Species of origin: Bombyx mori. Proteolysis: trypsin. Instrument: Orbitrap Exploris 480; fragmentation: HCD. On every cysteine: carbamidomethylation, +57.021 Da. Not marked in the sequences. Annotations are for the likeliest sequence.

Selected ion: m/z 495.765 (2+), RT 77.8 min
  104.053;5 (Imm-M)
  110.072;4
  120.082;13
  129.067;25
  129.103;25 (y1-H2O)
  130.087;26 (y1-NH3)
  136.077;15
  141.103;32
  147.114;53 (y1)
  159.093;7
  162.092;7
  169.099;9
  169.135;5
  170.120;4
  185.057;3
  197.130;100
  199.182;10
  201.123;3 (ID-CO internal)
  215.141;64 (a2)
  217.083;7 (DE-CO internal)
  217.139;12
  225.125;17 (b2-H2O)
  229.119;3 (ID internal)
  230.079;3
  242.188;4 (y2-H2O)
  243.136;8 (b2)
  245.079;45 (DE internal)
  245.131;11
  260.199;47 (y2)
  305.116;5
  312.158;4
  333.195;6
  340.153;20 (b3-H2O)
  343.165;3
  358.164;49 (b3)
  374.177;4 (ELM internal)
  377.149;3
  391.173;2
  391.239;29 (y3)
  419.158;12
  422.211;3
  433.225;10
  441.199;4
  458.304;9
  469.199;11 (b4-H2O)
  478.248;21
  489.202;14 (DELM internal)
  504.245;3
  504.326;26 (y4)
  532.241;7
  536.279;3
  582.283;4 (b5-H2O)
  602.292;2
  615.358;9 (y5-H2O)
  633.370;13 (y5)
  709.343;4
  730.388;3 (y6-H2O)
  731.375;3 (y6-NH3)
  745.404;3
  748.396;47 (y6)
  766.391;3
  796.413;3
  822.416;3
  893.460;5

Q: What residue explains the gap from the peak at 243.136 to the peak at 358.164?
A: Subtraction gives 115.028, which matches the residue mass of aspartate (D) (115.027).

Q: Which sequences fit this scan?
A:
* EIDELMLK (99%)

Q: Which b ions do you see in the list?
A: b2 and b3.

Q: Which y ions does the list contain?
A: y1, y2, y3, y4, y5 and y6.

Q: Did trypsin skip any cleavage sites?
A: No site was missed.